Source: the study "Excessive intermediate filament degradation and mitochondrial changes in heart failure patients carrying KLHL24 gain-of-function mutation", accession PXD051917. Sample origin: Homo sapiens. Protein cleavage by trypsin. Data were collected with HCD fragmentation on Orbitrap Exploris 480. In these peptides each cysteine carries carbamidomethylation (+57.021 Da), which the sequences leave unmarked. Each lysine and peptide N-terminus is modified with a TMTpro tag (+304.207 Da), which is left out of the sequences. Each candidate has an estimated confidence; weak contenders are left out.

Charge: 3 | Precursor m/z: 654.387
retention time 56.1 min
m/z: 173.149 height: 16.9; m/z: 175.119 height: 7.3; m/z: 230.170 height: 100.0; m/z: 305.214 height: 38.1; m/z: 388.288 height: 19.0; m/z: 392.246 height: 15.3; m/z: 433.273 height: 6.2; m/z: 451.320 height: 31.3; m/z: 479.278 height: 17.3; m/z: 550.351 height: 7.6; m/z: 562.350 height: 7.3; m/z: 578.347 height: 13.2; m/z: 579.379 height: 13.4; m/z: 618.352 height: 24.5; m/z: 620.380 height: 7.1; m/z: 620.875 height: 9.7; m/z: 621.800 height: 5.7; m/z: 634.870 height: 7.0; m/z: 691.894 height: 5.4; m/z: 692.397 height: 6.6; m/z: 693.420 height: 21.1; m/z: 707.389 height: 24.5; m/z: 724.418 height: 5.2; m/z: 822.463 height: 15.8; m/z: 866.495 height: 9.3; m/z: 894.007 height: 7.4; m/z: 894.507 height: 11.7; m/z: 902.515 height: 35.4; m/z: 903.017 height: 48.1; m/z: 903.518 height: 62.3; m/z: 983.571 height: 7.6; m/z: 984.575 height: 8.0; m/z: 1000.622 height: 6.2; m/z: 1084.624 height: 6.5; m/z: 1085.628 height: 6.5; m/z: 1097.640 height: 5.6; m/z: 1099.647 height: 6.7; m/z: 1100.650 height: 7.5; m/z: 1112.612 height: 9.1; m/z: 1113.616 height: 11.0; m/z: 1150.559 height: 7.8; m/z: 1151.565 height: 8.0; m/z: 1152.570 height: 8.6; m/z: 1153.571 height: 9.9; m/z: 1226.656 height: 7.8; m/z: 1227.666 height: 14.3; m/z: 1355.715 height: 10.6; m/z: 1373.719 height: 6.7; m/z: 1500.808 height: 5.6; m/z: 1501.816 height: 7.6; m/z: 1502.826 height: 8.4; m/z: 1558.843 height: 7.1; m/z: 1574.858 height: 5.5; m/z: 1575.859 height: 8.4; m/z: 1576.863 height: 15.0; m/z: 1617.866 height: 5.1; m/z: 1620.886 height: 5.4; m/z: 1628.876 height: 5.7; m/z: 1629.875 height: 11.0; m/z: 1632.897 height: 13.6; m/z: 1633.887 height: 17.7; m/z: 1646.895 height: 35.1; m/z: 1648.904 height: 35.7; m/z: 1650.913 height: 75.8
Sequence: SSVEKENQK (very strong)
Modified residues: only the fixed ones
Explained intensity: 22%
Bond coverage: 8 of 8
Species: Homo sapiens
Order not fixed by the main ion series: none
Assignments:
m/z: 173.149 height: 16.9 ann: ?; m/z: 175.119 height: 7.3 ann: ?; m/z: 230.170 height: 100.0 ann: ?; m/z: 305.214 height: 38.1 ann: tag ion; m/z: 388.288 height: 19.0 ann: ?; m/z: 392.246 height: 15.3 ann: b1; m/z: 433.273 height: 6.2 ann: ?; m/z: 451.320 height: 31.3 ann: y1; m/z: 479.278 height: 17.3 ann: b2; m/z: 550.351 height: 7.6 ann: a3; m/z: 562.350 height: 7.3 ann: y2-17; m/z: 578.347 height: 13.2 ann: b3; m/z: 579.379 height: 13.4 ann: y2; m/z: 618.352 height: 24.5 ann: ?; m/z: 620.380 height: 7.1 ann: ?; m/z: 620.875 height: 9.7 ann: ?; m/z: 621.800 height: 5.7 ann: ?; m/z: 634.870 height: 7.0 ann: b6(2+); m/z: 691.894 height: 5.4 ann: b7(2+); m/z: 692.397 height: 6.6 ann: b7(2+) iso1; m/z: 693.420 height: 21.1 ann: y3; m/z: 707.389 height: 24.5 ann: b4; m/z: 724.418 height: 5.2 ann: ?; m/z: 822.463 height: 15.8 ann: y4; m/z: 866.495 height: 9.3 ann: ?; m/z: 894.007 height: 7.4 ann: ?; m/z: 894.507 height: 11.7 ann: ?; m/z: 902.515 height: 35.4 ann: ?; m/z: 903.017 height: 48.1 ann: ?; m/z: 903.518 height: 62.3 ann: ?; m/z: 983.571 height: 7.6 ann: ?; m/z: 984.575 height: 8.0 ann: ?; m/z: 1000.622 height: 6.2 ann: ?; m/z: 1084.624 height: 6.5 ann: ?; m/z: 1085.628 height: 6.5 ann: ?; m/z: 1097.640 height: 5.6 ann: ?; m/z: 1099.647 height: 6.7 ann: ?; m/z: 1100.650 height: 7.5 ann: ?; m/z: 1112.612 height: 9.1 ann: ?; m/z: 1113.616 height: 11.0 ann: ?; m/z: 1150.559 height: 7.8 ann: ?; m/z: 1151.565 height: 8.0 ann: ?; m/z: 1152.570 height: 8.6 ann: ?; m/z: 1153.571 height: 9.9 ann: ?; m/z: 1226.656 height: 7.8 ann: ?; m/z: 1227.666 height: 14.3 ann: ?; m/z: 1355.715 height: 10.6 ann: ?; m/z: 1373.719 height: 6.7 ann: ?; m/z: 1500.808 height: 5.6 ann: ?; m/z: 1501.816 height: 7.6 ann: ?; m/z: 1502.826 height: 8.4 ann: ?; m/z: 1558.843 height: 7.1 ann: ?; m/z: 1574.858 height: 5.5 ann: ?; m/z: 1575.859 height: 8.4 ann: ?; m/z: 1576.863 height: 15.0 ann: ?; m/z: 1617.866 height: 5.1 ann: ?; m/z: 1620.886 height: 5.4 ann: ?; m/z: 1628.876 height: 5.7 ann: ?; m/z: 1629.875 height: 11.0 ann: ?; m/z: 1632.897 height: 13.6 ann: ?; m/z: 1633.887 height: 17.7 ann: ?; m/z: 1646.895 height: 35.1 ann: ?; m/z: 1648.904 height: 35.7 ann: ?; m/z: 1650.913 height: 75.8 ann: ?